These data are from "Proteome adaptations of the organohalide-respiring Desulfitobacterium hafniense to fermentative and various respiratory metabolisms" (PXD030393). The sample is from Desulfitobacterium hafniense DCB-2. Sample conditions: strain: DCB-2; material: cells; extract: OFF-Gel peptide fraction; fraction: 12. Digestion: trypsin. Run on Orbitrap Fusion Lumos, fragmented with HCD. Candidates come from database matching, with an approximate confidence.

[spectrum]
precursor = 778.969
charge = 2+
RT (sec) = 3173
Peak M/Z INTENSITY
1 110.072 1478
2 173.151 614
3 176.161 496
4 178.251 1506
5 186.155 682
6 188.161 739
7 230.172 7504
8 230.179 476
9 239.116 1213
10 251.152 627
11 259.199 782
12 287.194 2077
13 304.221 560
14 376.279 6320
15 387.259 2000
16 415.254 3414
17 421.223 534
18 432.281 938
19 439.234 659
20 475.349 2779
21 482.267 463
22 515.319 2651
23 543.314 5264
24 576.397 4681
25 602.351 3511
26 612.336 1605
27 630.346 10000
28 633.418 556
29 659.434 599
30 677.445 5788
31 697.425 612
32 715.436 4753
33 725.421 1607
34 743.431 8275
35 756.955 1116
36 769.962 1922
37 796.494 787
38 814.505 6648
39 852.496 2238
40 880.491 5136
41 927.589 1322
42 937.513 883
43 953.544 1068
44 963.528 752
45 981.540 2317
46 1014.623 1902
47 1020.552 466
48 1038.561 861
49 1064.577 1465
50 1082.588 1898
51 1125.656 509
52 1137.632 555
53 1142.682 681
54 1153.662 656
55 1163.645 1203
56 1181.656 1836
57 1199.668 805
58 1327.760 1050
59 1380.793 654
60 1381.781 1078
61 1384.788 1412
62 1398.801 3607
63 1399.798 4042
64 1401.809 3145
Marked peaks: y1 +K[+229.1629] = 376.279, y2 +V = 475.349, y3 +T = 576.397, y4 +T = 677.445, y5 +H = 814.505, y6 +I = 927.589, y7 +S = 1014.623, y8 +Q = 1142.682, b1 +[+229.1629]-G = 287.194, b2 +Q = 415.254, b3 +Q = 543.314, b4 +S = 630.346, b5 +I = 743.431, b6 +H = 880.491, b7 +T = 981.540, b8 +T = 1082.588, b9 +V = 1181.656, y4-18 = 659.434, y5-18 = 796.494, y8-17 = 1125.656, b4-18 = 612.336, b5-18 = 725.421, b7-18 = 963.528, b7-18^2 = 482.267, b8-18 = 1064.577, b9-18 = 1163.645, a1 = 259.199, a2 = 387.259, a3 = 515.319, a4 = 602.351, a5 = 715.436, a6 = 852.496, a7 = 953.544, a9 = 1153.662, prec-18^2 = 769.962, HT internal = 239.116, IH internal = 251.152, SIHT internal = 439.234, imm(H) = 110.072, intact tag = 230.172
Ranked matches:
#1 [+229.1629]-GQQSIHTTVK[+229.1629] [near certain]
PTMs: a TMT 6/10/11-plex tag on the N-terminus and a TMT 6/10/11-plex tag on K10
Formula: C62[13C]8H119N17[15N]2O20
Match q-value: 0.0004
Species: Desulfitobacterium hafniense
Observed mass: 1555.923 Da